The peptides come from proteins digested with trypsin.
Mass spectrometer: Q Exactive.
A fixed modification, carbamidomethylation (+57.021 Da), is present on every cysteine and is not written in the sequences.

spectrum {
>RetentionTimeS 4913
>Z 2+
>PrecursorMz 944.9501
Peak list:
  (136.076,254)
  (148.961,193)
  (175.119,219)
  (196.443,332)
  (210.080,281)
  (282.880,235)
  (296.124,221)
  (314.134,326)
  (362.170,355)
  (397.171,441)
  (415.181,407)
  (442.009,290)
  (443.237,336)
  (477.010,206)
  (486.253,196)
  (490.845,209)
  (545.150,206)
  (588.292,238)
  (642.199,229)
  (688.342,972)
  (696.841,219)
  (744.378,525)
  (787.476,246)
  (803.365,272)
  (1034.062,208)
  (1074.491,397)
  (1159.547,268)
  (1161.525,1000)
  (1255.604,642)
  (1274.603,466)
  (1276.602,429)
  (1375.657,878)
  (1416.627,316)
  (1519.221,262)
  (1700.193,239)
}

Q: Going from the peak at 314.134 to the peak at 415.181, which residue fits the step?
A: Gap: 101.047 | Match: threonine (T) | Residue mass: 101.048

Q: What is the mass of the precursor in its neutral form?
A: It comes to 1887.886 Da, via (m/z − 1.00728) × 2.

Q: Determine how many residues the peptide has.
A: 18 amino acid residues.

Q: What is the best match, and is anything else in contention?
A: TPDTVTLSGVDDGPMVER, probability 0.99

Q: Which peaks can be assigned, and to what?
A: y1 = 175.119, b3-H2O = 296.124, b3 = 314.134, b4-H2O = 397.171, b4 = 415.181, y6 = 688.342, y7 = 803.365, y10 = 1074.491, y11 = 1161.525, y12 = 1274.603, y13 = 1375.657

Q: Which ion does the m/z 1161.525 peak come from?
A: The peak at m/z 1161.525 comes from y11, that is, the last 11 residues (SGVDDGPMVER), charge 1+.

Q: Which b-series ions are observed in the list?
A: b3 and b4.

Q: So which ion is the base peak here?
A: The signal at m/z 1161.525 corresponds to y11, namely the last 11 residues (SGVDDGPMVER), charge 1+.